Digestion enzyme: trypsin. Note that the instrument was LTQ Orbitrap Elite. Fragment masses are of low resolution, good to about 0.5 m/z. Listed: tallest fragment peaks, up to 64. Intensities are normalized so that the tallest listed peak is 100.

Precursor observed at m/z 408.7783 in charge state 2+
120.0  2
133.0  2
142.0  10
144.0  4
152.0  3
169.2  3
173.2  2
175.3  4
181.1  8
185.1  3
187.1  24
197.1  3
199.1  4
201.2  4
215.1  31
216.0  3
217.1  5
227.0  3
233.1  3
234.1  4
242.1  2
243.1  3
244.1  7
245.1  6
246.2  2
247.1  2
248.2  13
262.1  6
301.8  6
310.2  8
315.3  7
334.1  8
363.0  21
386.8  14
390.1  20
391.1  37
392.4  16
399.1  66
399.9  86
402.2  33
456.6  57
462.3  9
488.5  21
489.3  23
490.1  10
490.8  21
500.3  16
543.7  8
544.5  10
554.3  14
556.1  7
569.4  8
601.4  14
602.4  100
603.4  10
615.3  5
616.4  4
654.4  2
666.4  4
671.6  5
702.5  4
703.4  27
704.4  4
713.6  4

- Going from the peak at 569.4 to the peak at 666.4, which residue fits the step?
  gap=97.0; residue=proline (P); residue mass=97.1

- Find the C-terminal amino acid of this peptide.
  K, lysine.

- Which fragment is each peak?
  a2 187.1, b2-H2O 197.1, b2 215.1, y2 248.2, y5++ 301.8, b3-H2O 310.2, prec-H2O++ 399.9, y4 489.3, b5 569.4, y5 602.4, y5 isotope 603.4, b6 666.4, y6 703.4, y6 isotope 704.4

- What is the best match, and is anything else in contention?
  ITIQIPK(+4), probability 99%